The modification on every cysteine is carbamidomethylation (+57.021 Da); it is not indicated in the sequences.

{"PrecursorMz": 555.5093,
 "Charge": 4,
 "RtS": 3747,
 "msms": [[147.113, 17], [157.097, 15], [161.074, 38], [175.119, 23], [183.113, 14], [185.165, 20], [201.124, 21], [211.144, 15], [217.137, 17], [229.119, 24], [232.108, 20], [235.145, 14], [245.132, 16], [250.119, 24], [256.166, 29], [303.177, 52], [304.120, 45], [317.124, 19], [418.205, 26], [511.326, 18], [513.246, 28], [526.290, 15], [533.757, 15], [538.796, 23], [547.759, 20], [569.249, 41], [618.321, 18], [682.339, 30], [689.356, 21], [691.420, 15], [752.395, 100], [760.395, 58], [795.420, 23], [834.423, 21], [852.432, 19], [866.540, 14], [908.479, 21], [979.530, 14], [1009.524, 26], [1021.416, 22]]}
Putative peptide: GMDQAREEYEHLAASLDGAR
Probability: 90%
Precursor mass error: +0.4 ppm | Cleavages seen: 6 of 19 | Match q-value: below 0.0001 | Species: Bos taurus | Observed mass: 2218.008 Da | Order taken from the database: G1-L12, S15-L16, G18-A19
Ions assigned:
y(1) +R 175.119
y(3) +GA 303.177
y(4) +D 418.205
y(6) +SL 618.321
y(7) +A 689.356
y(8) +A 760.395
a(2) 161.074
int LAA 256.166

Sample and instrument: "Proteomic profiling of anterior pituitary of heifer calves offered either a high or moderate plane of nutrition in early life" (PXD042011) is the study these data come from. Sample from Bos taurus. Sample conditions: material: anterior pituitary; time: 21 weeks of age. The peptides result from digestion with trypsin. Recorded with HCD fragmentation (instrument: Q Exactive HF).